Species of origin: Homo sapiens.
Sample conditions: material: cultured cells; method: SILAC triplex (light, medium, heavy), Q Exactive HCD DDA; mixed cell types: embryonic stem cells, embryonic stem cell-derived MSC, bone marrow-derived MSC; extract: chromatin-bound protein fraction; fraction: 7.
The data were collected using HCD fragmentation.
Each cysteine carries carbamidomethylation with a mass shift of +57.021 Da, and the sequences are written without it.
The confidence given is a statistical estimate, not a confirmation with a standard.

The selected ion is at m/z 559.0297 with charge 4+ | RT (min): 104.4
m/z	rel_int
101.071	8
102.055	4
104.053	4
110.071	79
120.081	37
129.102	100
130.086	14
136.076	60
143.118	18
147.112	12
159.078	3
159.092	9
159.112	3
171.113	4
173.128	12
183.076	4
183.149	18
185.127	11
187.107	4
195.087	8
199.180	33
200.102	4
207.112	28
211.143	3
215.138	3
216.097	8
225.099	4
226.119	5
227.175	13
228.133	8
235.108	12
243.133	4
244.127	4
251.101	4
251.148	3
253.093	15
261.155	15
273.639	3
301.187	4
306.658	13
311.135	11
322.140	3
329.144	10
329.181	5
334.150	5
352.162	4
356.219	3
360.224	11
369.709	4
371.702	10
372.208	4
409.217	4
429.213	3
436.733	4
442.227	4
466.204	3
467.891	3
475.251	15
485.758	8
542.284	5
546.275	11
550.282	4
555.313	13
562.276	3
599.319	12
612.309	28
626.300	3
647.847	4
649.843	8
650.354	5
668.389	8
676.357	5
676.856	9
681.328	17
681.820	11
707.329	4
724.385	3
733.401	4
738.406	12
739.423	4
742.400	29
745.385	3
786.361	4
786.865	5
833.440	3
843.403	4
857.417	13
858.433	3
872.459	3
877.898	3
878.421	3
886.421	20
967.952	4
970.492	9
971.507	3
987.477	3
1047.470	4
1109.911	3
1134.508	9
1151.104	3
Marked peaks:
| m/z | ion |
|---|---|
| 129.10 | y1-18 |
| 110.07 | immonium H |
| 136.08 | immonium Y |
| 120.08 | immonium F |
| 612.31 | y5 |
| 886.42 | y15^2 |
| 681.33 | b12^2 |
| 475.25 | y4 |
| 261.16 | y2 |
| 130.09 | y1-17 |
| 306.66 | y5^2 |
| 147.11 | y1 |
| 360.22 | y3 |
| 329.14 | int. DVN |
| 485.76 | b9^2 |
| 786.87 | y13^2+i |
| 967.95 | y16^2 |
| 550.28 | b10^2 |
| 436.73 | y7^2 |
| 244.13 | y2-17 |
| 786.36 | y13^2 |
| 102.06 | immonium E |
| 352.16 | int. HDV |
| 833.44 | b8 |
| 987.48 | y8 |
| 872.46 | y7 |
| 211.14 | b2-17 |
| 466.20 | int. HDVN |
| 877.90 | y15-17^2 |
| 562.28 | y14^3 |
| 322.14 | int. AYS |
Potential peptides:
1) KVAYSLNGHEFDFIHDVNK, 99%
Elemental formula: C102H149N27O30
Calculated monoisotopic mass: 2232.0964 Da
Precursor error: -3.0 ppm
Intensity explained: 49%
Bonds covered: 14 of 18
Protein: Lactadherin (MFGE8, Q08431)
Position in protein: 159-177
Observed mass: 2232.090 Da
Stretches of unproven order: K1-A3, N7-G8, F13-I14